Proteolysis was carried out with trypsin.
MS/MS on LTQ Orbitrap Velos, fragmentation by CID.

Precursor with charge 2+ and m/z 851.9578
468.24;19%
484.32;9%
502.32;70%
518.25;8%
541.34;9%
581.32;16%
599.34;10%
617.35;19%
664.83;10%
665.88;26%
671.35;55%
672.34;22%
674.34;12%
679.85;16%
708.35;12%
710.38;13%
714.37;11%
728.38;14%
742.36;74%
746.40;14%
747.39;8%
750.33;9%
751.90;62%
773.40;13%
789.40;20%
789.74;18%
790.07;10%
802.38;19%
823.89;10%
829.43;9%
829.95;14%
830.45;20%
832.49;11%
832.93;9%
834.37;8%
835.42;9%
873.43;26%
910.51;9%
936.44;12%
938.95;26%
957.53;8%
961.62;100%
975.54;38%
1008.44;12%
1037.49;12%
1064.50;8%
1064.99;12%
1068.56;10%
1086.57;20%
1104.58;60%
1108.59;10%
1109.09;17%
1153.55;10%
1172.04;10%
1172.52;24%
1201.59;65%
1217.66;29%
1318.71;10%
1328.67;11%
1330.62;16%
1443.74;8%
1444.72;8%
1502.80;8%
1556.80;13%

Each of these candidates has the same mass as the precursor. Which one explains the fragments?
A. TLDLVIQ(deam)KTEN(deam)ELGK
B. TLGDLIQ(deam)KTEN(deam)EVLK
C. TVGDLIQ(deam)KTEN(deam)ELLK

Answer: C
Matched ions (b and y): 1 for A, 2 for B and 17 for C.

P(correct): 99%
Identified fragments: y4 (502.32); b11 (1201.59); y13 2+ (751.90); y9 (1104.58); y8 (975.54); y10 (1217.66); y11 2+ (665.88); b10 (1086.57); b5-H2O (468.24); y5 (617.35); b6-H2O (581.32); b12 (1330.62); b7 (728.38); y6 (746.40); b14 (1556.80); b7-H2O (710.38); b6 (599.34); b10-H2O (1068.56); y4-H2O (484.32); y7-H2O (829.43); b9 (957.53); b13 (1443.74); y13 (1502.80)